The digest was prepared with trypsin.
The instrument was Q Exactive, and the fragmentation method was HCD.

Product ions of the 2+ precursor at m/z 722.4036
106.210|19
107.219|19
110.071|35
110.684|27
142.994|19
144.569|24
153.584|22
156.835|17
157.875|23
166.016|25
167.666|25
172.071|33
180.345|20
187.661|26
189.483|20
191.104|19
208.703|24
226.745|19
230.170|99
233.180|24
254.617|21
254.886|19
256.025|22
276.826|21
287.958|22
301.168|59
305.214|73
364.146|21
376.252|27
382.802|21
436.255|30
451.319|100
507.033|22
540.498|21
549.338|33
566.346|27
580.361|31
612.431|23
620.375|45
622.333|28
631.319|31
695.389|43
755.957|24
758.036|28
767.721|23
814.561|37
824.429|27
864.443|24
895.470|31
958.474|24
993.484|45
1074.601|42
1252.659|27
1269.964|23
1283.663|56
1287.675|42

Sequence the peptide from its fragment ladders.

Precursor record: m/z 722.4036 | charge 2+ | neutral mass 1442.793 Da.

y series, C-terminal residue first, counted from water plus a proton (19.018):
y1 451.319: +432.301 = K(+304.21)
y2 566.346: +115.027 = D
y3 695.389: +129.043 = E
y4 824.429: +129.040 = E
y5 895.470: +71.041 = A
Gap between the last y ion and the whole peptide (MH+): 548.33 = possibly F + P, or L/I + M, after taking off the terminal +304.21

b ladder, starting at 1.007 for a proton, read from the N-terminus:
b1 436.255: +435.248 = M with the terminal +304.21
b2 549.338: +113.083 = L/I
b3 620.375: +71.037 = A
b 993.484: +373.109 = unidentified residues
Last b -> MH+ - H2O (whole peptide): 432.31 = K(+304.21)

(+304.21)-MLAEEDK(+304.21) is the matched peptide, and its calculated mass is 1442.794 Da. The mass differences alone cannot distinguish L from I.

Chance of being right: 99%
Labelled peaks: 305.21 whole tag, 436.26 b1, 451.32 y1, 549.34 b2, 566.35 y2, 620.38 b3, 695.39 y3, 824.43 y4, 895.47 y5, 993.48 b6